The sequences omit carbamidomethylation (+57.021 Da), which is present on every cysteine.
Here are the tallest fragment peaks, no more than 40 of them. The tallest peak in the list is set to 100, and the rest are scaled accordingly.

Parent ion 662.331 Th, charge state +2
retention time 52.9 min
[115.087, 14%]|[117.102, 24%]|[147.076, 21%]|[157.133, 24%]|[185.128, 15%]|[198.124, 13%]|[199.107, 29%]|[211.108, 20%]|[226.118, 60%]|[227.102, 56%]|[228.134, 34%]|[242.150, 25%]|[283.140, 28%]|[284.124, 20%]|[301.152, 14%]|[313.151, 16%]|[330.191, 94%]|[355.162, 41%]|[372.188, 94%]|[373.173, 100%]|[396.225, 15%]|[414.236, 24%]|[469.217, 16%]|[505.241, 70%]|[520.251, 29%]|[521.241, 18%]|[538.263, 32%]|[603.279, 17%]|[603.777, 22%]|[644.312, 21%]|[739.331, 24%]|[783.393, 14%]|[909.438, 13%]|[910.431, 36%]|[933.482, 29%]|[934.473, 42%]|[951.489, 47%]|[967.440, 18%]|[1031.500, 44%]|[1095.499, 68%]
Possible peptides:
1) ALGATPNTGPAPQ(+0.98)GA, 0.85
PTMs: deamidation on Q13 | Elemental formula: C56H90N16O21 | Intensity explained: 45% | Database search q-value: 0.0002 | Observed mass: 1322.647 Da | Stretches of unproven order: A1-L2, A4-T5, P6-G9, P10-A11, P12-Q13, G14-A15
Ions assigned: 147.076 = y2, 157.133 = a2, 185.128 = b2, 226.118 = int GPA, 242.150 = b3, 284.124 = int PQ(+0.98)G, 313.151 = int TPN, 355.162 = y4-18, 373.173 = y4, 396.225 = b5-18, 414.236 = b5, 538.263 = int PNTGPA, 783.393 = b9, 910.431 = y10, 933.482 = b11-18, 934.473 = b11-17, 951.489 = b11, 1031.500 = b12-17

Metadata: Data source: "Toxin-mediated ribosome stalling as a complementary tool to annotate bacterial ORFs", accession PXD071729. Source organism: Mycobacterium tuberculosis H37Rv. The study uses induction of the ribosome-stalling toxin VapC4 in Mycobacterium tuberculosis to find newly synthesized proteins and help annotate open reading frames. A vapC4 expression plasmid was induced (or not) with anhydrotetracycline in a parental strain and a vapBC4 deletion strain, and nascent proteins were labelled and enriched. Enzyme used for proteolysis: trypsin. Instrument for these spectra: Orbitrap Eclipse.